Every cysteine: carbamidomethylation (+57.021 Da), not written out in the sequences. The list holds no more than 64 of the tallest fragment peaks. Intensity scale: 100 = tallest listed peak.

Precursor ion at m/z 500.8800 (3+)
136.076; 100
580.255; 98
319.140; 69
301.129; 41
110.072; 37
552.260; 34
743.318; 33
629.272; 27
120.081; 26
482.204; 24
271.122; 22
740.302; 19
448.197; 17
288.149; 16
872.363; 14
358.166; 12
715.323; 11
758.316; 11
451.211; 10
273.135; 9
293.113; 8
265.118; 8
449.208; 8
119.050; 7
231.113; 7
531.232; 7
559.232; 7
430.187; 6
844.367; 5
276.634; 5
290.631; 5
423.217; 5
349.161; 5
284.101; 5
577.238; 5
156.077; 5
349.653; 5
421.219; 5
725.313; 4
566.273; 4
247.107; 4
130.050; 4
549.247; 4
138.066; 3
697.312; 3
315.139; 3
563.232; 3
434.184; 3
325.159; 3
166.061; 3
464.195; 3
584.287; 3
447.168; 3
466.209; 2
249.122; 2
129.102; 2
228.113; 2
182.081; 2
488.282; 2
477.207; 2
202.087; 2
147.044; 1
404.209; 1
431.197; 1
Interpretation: MRYEYEFYHY
Posterior probability: 0.99
Formula: C72H89N15O19S | Monoisotopic mass: 1499.6180 Da | Precursor mass error: +0.1 ppm | Intensity explained: 82% | Cleavages seen: 8 of 9 | Protein match: Uronyl 2-sulfotransferase (UST, Q9Y2C2) | Taxon: Homo sapiens
Explained peaks: 110.072 is immonium H, 120.081 is immonium F, 136.076 is immonium Y, 182.081 is y1, 265.118 is int YE-CO, 271.122 is b2-NH3, 288.149 is b2, 290.631 is b4++, 293.113 is int YE, 301.129 is y2-H2O, 315.139 is y4++, 319.140 is y2, 423.217 is a3, 434.184 is b3-NH3, 448.197 is int FYH, 451.211 is b3, 464.195 is y3-H2O, 482.204 is y3, 552.260 is a4, 563.232 is b4-NH3, 577.238 is int EFYH, 580.255 is b4, 629.272 is y4, 715.323 is a5, 725.313 is b5-H2O, 740.302 is y5-H2O, 743.318 is b5, 758.316 is y5, 844.367 is a6, 872.363 is b6

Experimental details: Origin (species): Homo sapiens. MS2 fragmentation method: HCD.